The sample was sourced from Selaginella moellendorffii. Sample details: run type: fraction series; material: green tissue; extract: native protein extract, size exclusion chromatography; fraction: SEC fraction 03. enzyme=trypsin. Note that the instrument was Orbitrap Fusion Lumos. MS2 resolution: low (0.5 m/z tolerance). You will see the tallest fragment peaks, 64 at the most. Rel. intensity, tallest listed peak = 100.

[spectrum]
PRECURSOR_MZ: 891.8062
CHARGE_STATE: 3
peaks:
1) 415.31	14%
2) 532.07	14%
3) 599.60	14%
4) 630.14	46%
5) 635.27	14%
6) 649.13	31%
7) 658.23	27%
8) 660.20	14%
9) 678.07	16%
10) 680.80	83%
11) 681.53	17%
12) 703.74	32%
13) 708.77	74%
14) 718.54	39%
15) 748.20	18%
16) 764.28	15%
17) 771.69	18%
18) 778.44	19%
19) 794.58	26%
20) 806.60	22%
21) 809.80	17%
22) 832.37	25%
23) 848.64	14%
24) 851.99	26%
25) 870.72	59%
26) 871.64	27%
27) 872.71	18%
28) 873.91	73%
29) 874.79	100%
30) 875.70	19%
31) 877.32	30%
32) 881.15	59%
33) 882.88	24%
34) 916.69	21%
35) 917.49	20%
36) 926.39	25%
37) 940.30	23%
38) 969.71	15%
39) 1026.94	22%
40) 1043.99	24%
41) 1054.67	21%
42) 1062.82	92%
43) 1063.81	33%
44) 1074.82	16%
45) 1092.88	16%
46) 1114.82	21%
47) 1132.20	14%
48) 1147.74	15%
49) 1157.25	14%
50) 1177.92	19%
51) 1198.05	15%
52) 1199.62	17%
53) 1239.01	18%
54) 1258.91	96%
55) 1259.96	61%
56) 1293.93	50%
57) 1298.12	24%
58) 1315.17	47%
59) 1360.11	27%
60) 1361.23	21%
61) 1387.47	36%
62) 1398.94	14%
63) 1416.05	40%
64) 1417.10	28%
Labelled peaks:
mz,ion
1062.82,y9
532.07,y9++
1258.91,y11 +PV
630.14,y11++
1360.11,y12 +T
680.80,y12++
415.31,b4
771.69,b8
1114.82,b11 +TLE
658.23,b13++ +TV
1416.05,b14 +T
708.77,b14++
806.60,b16++ +PV
1043.99,b20++
599.60,b12-H2O++
649.13,b13-H2O++
748.20,b15-H2O++
1063.81,y9 13C
1259.96,y11 13C
1361.23,y12 13C
1417.10,b14 13C
Matches:
1. PGFIVEGATLETVTPVPYDVVNDLK - very likely
PTMs: none
Chemical formula: C123H193N27O39
Bond coverage: 7 of 24
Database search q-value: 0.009
Species: Selaginella moellendorffii
Neutral mass: 2672.397 Da